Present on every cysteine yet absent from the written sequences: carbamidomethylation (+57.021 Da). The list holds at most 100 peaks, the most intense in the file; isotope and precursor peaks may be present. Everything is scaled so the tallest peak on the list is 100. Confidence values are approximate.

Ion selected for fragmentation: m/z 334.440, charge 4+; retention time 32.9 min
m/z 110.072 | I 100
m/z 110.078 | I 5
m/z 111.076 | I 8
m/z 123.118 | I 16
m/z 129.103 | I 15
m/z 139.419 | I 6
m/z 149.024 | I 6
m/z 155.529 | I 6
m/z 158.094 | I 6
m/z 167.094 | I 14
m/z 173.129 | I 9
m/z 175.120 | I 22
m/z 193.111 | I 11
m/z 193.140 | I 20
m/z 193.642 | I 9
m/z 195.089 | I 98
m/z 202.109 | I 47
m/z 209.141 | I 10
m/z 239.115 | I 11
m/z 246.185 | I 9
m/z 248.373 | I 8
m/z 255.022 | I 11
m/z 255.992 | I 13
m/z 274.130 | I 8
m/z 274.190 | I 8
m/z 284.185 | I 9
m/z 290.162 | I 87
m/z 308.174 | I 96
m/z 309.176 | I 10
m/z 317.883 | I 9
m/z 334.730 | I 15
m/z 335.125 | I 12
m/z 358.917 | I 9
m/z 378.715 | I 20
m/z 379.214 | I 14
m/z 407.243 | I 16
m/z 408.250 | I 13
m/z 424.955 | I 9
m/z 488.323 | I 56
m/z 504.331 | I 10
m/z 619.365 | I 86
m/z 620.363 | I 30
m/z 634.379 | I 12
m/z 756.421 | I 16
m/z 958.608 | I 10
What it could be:
* HGLVATHMLTVR, 90%
Elemental formula: C58H99N19O15S; Calculated mass: 1333.7289 Da; Explained intensity: 69%; Protein: Desmocollin-1 (DSC1, Q08554); Position in protein: 652-663; Taxon: Homo sapiens; Order taken from the database: H1-G2, A5-T6, L9-T10
Peak annotations: 175.12 -> y1 | 274.19 -> y2 | 488.32 -> y4 | 619.37 -> y5 | 756.42 -> y6 | 378.72 -> y6++ | 195.09 -> b2 | 308.17 -> b3 | 407.24 -> b4 | 158.09 -> y1-NH3 | 290.16 -> b3-H2O | 167.09 -> a2 | 239.12 -> internal TH | 110.07 -> immonium H | 111.08 -> immonium H isotope | 309.18 -> b3 isotope | 379.21 -> y6++ isotope | 620.36 -> y5 isotope

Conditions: Sample organism: Homo sapiens. Enzyme used for proteolysis: trypsin. Ions fragmented via HCD.